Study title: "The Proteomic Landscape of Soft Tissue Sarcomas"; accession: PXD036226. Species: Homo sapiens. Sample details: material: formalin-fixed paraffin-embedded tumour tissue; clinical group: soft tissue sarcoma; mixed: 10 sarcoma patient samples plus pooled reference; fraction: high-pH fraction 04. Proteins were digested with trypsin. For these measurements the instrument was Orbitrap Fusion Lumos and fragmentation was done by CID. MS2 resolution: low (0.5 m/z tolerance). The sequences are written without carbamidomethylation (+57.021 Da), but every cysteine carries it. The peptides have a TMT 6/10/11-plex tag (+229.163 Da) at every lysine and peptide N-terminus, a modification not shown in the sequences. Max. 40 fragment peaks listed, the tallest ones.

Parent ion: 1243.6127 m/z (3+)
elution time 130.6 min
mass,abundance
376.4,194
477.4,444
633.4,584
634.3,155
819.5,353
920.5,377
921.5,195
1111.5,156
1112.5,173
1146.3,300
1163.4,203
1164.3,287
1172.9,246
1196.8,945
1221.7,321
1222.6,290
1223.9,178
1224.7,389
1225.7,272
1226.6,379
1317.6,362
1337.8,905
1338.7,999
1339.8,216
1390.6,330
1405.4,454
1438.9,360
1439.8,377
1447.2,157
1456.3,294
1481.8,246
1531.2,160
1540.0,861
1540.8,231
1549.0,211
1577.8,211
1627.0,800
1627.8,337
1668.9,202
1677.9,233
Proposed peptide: SGTIFDNFLITN(+0.98)DEAYAEEFGN(+0.98)ETWGVTK
Chance of being right: 45%
Next best: SGTIFDN(+0.98)FLITNDEAYAEEFGN(+0.98)ETWGVTK, probability 20%
Fragment assignments for the leading candidate:
- 376.4: y1 +K
- 477.4: y2 +T
- 633.4: y4 +GV
- 819.5: y5 +W
- 920.5: y6 +T
- 1221.7: y9 +GN(+0.98)E
- 1146.3: y18^2
- 1196.8: y19^2 +T
- 1111.5: b8
- 1224.7: b9 +L
- 1337.8: b10 +I
- 1438.9: b11 +T
- 1668.9: b13 +N(+0.98)D
- 1405.4: b23^2
- 1549.0: b25^2 +TW
- 1540.0: b25-H2O^2
- 1627.0: b27^2 or y12
- 634.3: y4 M+1
- 921.5: y6 M+1
- 1222.6: y9 M+1
- 1225.7: b9 M+1